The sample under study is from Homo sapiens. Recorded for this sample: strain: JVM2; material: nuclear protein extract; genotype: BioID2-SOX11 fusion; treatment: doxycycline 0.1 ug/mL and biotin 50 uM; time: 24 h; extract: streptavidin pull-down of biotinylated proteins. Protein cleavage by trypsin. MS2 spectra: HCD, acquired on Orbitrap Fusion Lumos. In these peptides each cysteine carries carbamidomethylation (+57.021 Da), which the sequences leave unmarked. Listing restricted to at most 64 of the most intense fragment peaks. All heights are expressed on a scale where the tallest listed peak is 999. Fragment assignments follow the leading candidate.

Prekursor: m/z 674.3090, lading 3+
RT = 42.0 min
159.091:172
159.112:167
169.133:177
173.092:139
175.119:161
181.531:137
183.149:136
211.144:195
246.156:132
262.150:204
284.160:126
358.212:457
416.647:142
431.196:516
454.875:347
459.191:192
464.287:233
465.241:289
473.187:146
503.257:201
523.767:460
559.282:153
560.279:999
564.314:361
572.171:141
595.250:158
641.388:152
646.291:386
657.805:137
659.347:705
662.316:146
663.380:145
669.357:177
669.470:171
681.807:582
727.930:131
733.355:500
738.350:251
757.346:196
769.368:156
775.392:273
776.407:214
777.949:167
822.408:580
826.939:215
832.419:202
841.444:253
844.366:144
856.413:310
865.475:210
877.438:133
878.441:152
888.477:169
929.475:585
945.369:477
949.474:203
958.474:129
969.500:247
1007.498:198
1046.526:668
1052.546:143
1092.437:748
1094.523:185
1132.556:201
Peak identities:
internal LFP: 358.212
b6^2: 416.647
y9^2: 465.241
b7^2: 473.187
b4: 572.171
b9^2: 595.250
y6: 662.316
y7-CH4SO: 669.357
y7: 733.355
y8: 832.419
y9-CH4SO: 865.475
y9: 929.475
b7: 945.369
b8: 1092.437
Proposed peptide: CCNHPYLFPVAAM[Oxidation]EAPK
Confidence in the match: very low
Observed mass: 2019.905 Da